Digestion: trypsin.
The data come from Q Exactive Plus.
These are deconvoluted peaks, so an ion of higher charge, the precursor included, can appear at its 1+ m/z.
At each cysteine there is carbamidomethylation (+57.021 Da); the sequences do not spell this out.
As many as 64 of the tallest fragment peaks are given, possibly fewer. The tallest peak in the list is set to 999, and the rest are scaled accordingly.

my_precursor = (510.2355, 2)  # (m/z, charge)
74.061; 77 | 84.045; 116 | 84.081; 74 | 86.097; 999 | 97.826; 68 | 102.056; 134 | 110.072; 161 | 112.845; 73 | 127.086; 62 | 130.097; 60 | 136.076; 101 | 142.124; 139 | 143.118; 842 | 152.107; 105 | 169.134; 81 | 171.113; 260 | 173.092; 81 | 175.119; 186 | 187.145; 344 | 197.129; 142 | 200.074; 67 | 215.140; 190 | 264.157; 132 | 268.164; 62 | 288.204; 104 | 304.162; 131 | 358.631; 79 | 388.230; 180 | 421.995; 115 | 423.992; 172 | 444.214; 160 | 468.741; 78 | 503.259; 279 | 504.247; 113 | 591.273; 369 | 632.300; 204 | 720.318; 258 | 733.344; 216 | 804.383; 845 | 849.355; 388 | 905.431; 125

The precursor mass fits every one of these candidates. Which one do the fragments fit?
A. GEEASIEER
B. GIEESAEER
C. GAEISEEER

B.

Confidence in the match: 99%
Marked peaks:
175.119,y1+
304.162,y2+
504.247,y4+
591.273,y5+
720.318,y6+
849.355,y7+
171.113,b2+
143.118,a2+
84.045,immonium E-H2O
86.097,immonium L/I
102.056,immonium E